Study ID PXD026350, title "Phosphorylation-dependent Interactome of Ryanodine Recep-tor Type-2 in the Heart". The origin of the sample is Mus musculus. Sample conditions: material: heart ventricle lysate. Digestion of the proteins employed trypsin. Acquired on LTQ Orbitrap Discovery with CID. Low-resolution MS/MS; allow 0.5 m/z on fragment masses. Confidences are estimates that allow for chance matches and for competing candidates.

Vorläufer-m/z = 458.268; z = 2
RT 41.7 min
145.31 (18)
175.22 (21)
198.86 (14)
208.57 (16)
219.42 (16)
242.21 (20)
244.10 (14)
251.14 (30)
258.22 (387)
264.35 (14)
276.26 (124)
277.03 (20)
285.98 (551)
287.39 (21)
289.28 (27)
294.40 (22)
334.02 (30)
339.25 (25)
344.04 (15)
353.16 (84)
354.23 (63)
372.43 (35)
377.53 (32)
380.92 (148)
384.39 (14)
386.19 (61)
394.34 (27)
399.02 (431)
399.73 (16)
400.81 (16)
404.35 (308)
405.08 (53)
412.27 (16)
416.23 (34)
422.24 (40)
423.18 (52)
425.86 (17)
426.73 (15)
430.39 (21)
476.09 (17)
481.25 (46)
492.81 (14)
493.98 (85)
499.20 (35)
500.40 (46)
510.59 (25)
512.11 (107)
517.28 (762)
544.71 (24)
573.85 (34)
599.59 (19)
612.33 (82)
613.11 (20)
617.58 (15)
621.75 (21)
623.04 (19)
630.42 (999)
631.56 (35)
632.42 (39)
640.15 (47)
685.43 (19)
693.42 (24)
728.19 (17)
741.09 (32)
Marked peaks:
m/z 630.42: y5
m/z 517.28: y4
m/z 285.98: b2
m/z 399.02: b3
m/z 258.22: a2
m/z 404.35: y3
m/z 380.92: b3-H2O
m/z 276.26: y2
m/z 512.11: b4
m/z 493.98: b4-H2O
m/z 612.33: y5-H2O or a5
m/z 386.19: y3-H2O
m/z 640.15: b5
m/z 499.20: y4-H2O
m/z 631.56: y5 M+1
m/z 175.22: y1
Peptide: (cam)-DLLLQTR
Estimated probability: 0.55
Next best: D(cam)LLLQTR (prob. 0.10)
Same sequence; the site is what is uncertain.
Neutral mass: 914.521 Da